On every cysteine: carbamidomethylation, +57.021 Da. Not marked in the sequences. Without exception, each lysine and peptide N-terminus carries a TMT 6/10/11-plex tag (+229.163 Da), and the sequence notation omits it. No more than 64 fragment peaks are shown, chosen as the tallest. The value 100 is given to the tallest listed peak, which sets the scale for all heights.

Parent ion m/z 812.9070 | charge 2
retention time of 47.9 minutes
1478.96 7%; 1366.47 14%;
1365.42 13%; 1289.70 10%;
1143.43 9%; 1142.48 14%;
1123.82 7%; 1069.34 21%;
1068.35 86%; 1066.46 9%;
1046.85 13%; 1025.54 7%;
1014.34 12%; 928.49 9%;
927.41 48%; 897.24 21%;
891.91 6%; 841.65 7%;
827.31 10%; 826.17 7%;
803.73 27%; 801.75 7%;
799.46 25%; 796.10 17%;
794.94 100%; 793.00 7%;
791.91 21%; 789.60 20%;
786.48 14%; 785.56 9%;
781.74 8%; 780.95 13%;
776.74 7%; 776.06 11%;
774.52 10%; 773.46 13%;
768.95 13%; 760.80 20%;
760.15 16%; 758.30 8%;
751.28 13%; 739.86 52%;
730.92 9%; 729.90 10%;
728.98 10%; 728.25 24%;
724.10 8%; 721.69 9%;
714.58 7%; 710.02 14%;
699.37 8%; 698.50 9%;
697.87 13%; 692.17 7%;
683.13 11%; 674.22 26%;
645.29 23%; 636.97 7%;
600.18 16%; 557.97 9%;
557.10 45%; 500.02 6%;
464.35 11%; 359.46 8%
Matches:
* ADALQAGASQFETS [99%]
Mods: only the fixed ones | Intensity explained: 20%
Matched peaks:
927.41 → b8
803.73 → parent-H2O++
799.46 → b6
728.25 → b5
897.24 → y9
600.18 → b4
1142.48 → b10
1014.34 → b9
928.49 → b8 isotope
1143.43 → b10 isotope
826.17 → y8

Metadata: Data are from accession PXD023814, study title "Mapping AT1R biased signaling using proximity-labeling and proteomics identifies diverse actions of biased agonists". The sample was taken from Homo sapiens. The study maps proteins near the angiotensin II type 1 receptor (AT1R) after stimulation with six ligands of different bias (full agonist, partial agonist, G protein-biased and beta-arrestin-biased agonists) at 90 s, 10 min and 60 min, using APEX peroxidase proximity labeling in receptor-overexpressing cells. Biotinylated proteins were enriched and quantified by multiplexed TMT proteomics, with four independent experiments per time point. Digested with trypsin. Spectra were acquired by CID fragmentation. Low-resolution MS/MS; allow 0.5 m/z on fragment masses.